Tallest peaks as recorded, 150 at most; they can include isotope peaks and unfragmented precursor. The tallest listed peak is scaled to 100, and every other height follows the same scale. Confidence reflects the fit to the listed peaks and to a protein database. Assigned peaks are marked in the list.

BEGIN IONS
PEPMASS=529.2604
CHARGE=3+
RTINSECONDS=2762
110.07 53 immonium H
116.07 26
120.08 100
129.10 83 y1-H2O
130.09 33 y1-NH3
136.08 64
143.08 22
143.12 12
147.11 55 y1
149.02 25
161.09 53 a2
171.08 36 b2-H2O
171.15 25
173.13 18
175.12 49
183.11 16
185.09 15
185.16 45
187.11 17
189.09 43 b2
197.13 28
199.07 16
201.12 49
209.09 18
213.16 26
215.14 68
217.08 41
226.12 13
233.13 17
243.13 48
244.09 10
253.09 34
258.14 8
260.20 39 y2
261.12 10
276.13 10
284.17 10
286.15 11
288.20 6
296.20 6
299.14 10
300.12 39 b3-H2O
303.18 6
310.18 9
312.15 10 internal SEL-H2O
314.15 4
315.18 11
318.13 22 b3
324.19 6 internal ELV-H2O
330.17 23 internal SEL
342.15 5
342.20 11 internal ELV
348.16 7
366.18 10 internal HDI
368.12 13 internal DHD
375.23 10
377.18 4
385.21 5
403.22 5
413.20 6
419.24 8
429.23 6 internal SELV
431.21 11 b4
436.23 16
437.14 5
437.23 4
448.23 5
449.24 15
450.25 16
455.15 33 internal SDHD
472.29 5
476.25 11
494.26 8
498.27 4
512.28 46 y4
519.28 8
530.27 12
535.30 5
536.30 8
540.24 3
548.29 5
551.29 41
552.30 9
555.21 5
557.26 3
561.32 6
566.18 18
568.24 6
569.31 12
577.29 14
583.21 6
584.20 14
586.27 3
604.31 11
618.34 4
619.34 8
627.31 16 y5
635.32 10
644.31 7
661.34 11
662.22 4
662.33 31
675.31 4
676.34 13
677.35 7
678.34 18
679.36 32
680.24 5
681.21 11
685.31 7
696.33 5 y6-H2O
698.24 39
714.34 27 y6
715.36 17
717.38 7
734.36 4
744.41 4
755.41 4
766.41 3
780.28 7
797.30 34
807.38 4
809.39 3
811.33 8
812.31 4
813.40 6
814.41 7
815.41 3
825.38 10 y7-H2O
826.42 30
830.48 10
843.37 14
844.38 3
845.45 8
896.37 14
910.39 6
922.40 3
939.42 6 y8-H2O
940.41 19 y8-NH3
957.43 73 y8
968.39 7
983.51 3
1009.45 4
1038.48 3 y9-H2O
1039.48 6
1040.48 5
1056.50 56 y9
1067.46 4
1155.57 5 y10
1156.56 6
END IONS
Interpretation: TSELVVNESDHDIK
Probability correct: 0.99
Modifications: none
Cleavages seen: 10 of 13
Protein's organism: Schistosoma mansoni

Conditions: The origin of the sample is Schistosoma mansoni. Conditions of this sample: material: male head; time: adult, 45 days after mouse infection; sex: male. Proteins were digested with trypsin.